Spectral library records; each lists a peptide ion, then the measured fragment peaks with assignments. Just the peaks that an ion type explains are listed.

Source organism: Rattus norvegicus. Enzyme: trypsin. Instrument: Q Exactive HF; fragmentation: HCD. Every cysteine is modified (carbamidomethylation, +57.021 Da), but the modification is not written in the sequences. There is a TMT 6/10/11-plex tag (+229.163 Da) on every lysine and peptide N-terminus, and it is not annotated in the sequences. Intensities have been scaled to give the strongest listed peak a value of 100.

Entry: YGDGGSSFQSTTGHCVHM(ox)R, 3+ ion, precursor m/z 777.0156
101.072[17] = immonium Q
110.072[35] = immonium H
120.081[100] = immonium F
175.119[51] = y1
230.172[28] = tag ion
258.156[24] = y2-CH4SO
322.154[18] = y2
459.221[21] = y3
565.289[46] = b3
654.312[30] = y5-CH4SO
679.327[24] = b5
755.683[23] = precursor-CH4SO^3+
756.016[40] = precursor-CH4SO^3+ M+1
835.380[36] = b7-H2O
848.398[36] = y7-CH4SO
853.391[81] = b7
855.368[24] = y6
912.389[23] = y7
1000.472[29] = b8
1050.495[20] = y9-CH4SO
1128.530[27] = b9
Posterior probability: 0.99

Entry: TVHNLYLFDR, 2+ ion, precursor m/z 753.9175
110.072[20] = immonium H
112.087[10] = immonium R-NH3
120.081[28] = immonium F
136.076[9] = immonium Y
158.093[9] = y1-NH3
175.119[100] = y1
230.171[73] = tag ion
331.218[34] = b1
397.739[18] = b5^2+
402.294[9] = a2
430.287[28] = b2
479.274[19] = b6^2+
535.819[8] = b7^2+
567.349[15] = b3
681.385[13] = b4
744.911[26] = precursor-H2O^2+
745.400[27] = precursor-NH3^2+
794.478[12] = b5
940.487[15] = y7
957.536[12] = b6
1077.546[26] = y8
1176.619[15] = y9
1332.714[26] = b9
Posterior probability: 0.99

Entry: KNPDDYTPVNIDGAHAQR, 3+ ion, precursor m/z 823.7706
110.072[5] = immonium H
169.134[5] = int PV-CO
175.119[12] = y1
197.128[5] = int PV
230.171[13] = tag ion
311.172[8] = int PVN
351.241[8] = b2^2+
374.219[4] = y3
457.280[39] = b4^2+
511.274[9] = y4
514.793[100] = b5^2+
587.433[6] = b1
589.309[21] = y11^2+
596.323[33] = b6^2+
637.844[19] = b7-H2O^2+
639.335[59] = y6
646.850[66] = b7^2+
701.473[7] = b2
744.913[11] = b9^2+
754.360[24] = y7
801.932[15] = b10^2+
817.768[13] = precursor-H2O^3+
818.098[29] = precursor-NH3^3+
867.441[13] = y8
915.981[15] = b12^2+
981.487[27] = y9
1028.579[11] = b5
1080.567[7] = y10
1177.610[65] = y11
1191.646[8] = b6
1278.657[6] = y12
1279.659[6] = y12 M+1
1292.683[14] = b7
1441.721[18] = y13
Posterior probability: 0.99

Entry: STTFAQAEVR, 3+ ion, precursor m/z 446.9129
101.071[14] = immonium Q
120.081[100] = immonium F
158.093[6] = y1-NH3
175.119[15] = y1
230.171[51] = tag ion
274.187[13] = y2
292.664[4] = y5-H2O^2+
403.233[6] = y3
418.254[7] = b2
474.269[14] = y4
491.299[4] = a3
501.288[12] = b3-H2O
519.298[24] = b3
585.300[8] = y5-NH3
602.329[12] = y5
666.365[16] = b4
673.364[8] = y6
737.403[5] = b5
Posterior probability: 0.99